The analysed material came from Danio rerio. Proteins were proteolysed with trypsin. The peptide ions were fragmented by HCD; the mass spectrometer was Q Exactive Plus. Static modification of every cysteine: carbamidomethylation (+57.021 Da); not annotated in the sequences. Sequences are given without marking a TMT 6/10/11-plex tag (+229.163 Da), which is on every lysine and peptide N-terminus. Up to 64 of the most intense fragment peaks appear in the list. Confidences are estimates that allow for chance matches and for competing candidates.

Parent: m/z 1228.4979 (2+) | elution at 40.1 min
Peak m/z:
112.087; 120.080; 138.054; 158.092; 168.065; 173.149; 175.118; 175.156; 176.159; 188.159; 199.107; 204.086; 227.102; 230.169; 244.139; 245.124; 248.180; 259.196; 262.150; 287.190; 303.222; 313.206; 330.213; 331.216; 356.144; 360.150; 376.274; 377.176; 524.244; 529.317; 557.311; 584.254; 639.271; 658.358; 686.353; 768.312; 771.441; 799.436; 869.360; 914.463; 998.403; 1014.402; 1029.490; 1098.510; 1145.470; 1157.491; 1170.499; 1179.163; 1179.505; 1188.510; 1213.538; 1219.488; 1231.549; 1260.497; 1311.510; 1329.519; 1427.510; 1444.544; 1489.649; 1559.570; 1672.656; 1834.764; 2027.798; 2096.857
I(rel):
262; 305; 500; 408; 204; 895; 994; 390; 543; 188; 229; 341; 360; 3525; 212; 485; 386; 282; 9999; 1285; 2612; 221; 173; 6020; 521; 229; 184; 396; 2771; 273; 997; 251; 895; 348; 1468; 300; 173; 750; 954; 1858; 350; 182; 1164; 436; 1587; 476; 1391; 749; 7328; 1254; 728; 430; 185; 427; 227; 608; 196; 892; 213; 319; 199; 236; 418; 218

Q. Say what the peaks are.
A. imm R-NH3 at 112.087, imm F at 120.080, y1-NH3 at 158.092, y1 at 175.118, PE-CO internal at 199.107, PE internal at 227.102, whole tag at 230.169, y2-H2O at 244.139, y2-NH3 at 245.124, y2 at 262.150, a1 at 303.222, b1 at 331.216, PEE internal at 356.144, y3-NH3 at 360.150, y3 at 377.176, y4 at 524.244, a3 at 529.317, b3 at 557.311, PEELD internal at 584.254, y5 at 639.271, a4 at 658.358, b4 at 686.353, y6 at 768.312, a5 at 771.441, b5 at 799.436, y7 at 869.360, b6 at 914.463, y8 at 998.403, y17-H3PO4^2+ at 1014.402, b7 at 1029.490, b8-H3PO4 at 1098.510, y9 at 1145.470, precursor-H3PO4^2+ at 1179.505, b9-H3PO4 at 1213.538, precursor-H2O^2+ at 1219.488, y10 at 1260.497, b9 at 1311.510, y11-H3PO4 at 1329.519, y12-H3PO4 at 1444.544, b11-H3PO4 at 1489.649, y13-H3PO4 at 1559.570, y14-H3PO4 at 1672.656, b14-H3PO4 at 1834.764, y17-H3PO4 at 2027.798, b16-H3PO4 at 2096.857

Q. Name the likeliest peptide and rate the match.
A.
1) TPEELDDS[+79.9663]DFETEDFDSR (confidence 0.99)